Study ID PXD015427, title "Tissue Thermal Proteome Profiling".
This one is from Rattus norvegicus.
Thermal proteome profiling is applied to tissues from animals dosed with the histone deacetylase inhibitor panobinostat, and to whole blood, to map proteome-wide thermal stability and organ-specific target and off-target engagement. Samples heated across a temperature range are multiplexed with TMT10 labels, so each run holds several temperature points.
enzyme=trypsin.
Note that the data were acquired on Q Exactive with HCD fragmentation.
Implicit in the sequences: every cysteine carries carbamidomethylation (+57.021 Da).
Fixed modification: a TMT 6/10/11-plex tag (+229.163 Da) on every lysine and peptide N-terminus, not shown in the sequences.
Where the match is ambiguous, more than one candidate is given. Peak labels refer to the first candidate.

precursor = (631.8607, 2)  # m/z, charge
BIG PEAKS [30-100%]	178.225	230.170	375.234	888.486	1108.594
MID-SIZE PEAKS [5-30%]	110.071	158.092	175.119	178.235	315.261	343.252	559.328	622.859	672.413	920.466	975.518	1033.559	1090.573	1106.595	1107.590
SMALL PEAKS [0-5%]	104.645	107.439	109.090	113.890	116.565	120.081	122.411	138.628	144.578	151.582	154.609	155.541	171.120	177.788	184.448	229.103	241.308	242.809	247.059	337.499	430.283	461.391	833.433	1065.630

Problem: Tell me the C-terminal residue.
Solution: R (arginine).

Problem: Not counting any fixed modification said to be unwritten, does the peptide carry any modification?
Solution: No, none.

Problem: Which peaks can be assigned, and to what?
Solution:
175.12 y1 +R
375.23 y3 +SL
833.43 y7
920.47 y8 +S
343.25 b1 +L
430.28 b2 +S
559.33 b3 +E
672.41 b4 +L
888.49 b6 +TD
975.52 b7 +S
158.09 y1-NH3
315.26 a1
622.86 prec-H2O++
230.17 cleaved tag

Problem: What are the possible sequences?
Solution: LSELTDSLR
Est. probability: 99%
Alternatives: none

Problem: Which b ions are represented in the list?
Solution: b1, b2, b3, b4, b6 and b7.